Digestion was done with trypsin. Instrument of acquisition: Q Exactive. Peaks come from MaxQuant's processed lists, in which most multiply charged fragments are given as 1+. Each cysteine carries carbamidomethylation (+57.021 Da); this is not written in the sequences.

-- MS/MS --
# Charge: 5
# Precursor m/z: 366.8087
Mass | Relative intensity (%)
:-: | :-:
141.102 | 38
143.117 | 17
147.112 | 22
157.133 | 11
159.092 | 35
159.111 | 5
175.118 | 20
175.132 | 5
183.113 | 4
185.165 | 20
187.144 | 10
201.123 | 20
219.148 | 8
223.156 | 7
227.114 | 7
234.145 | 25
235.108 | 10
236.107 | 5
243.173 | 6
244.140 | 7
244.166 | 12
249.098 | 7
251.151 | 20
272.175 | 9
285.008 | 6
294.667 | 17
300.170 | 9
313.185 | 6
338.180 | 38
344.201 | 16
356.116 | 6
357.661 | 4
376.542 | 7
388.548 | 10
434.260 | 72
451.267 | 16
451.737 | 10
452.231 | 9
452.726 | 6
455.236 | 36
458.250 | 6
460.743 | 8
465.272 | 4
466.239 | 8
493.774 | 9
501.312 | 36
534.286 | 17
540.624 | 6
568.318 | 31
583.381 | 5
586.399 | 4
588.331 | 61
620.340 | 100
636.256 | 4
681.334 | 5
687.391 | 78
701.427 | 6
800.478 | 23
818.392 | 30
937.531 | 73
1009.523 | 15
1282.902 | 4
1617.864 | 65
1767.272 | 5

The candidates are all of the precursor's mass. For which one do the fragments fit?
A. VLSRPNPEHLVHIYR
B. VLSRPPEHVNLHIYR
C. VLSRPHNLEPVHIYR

Option A, VLSRPNPEHLVHIYR. Match counts for b and y ions: 12 for A, 6 for B and 8 for C.

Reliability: very strong
Identified fragments: 175.118 y1; 185.165 a2; 294.667 y4^2; 313.185 y7^3; 338.180 y2; 344.201 y5^2; 388.548 y9^3; 451.267 y3; 455.236 SRPN internal; 588.331 y4; 687.391 y5; 800.478 y6; 937.531 y7; 1617.864 y13